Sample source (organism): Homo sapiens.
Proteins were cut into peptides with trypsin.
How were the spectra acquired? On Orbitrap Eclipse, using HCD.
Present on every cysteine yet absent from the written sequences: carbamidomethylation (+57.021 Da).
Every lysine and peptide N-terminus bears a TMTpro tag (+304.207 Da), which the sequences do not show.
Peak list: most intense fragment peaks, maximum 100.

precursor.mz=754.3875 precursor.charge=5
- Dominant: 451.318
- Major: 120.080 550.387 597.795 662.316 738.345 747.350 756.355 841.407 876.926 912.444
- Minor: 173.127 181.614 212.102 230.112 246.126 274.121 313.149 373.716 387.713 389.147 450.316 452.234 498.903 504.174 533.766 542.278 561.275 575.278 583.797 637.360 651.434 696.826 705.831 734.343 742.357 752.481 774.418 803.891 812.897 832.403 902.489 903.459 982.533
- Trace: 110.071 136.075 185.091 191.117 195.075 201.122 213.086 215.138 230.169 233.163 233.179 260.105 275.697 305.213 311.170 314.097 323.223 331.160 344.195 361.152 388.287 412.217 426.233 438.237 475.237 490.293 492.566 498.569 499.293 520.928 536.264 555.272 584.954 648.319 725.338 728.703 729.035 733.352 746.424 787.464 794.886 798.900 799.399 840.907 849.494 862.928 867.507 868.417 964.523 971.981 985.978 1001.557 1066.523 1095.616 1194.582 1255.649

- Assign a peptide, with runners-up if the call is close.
  GQFHEYQESTIGAAFLTQTVCLDDTTVK 99%

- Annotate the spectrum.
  [(451.318, "y1"), (550.387, "y2"), (275.697, "y2^2+"), (651.434, "y3"), (752.481, "y4"), (867.507, "y5"), (982.533, "y6"), (1095.616, "y7"), (1255.649, "y8"), (490.293, "b2"), (637.360, "b3"), (774.418, "b4"), (387.713, "b4^2+"), (903.459, "b5"), (452.234, "b5^2+"), (1066.523, "b6"), (533.766, "b6^2+"), (1194.582, "b7"), (597.795, "b7^2+"), (662.316, "b8^2+"), (705.831, "b9^2+"), (756.355, "b10^2+"), (812.897, "b11^2+"), (841.407, "b12^2+"), (876.926, "b13^2+"), (912.444, "b14^2+"), (985.978, "b15^2+"), (849.494, "y5-H2O"), (964.523, "y6-H2O"), (696.826, "b9-H2O^2+"), (747.350, "b10-H2O^2+"), (803.891, "b11-H2O^2+"), (832.403, "b12-H2O^2+"), (868.417, "b13-NH3^2+"), (746.424, "a4"), (173.127, "int. TV-CO"), (201.122, "int. TV"), (212.102, "int. TQ-H2O"), (215.138, "int. TI"), (230.112, "int. TQ"), (246.126, "int. CL-CO"), (260.105, "int. VC"), (274.121, "int. CL"), (313.149, "int. TQT-H2O"), (331.160, "int. TQT"), (361.152, "int. TVC"), (389.147, "int. CLD"), (504.174, "int. CLDD"), (110.071, "immonium H"), (120.080, "immonium F"), (136.075, "immonium Y"), (305.213, "intact tag")]

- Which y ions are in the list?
  y1, y2, y3, y4, y5, y6, y7 and y8.

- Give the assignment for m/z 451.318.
  That peak, m/z 451.318, is y1: the last residue (K), charge 1+.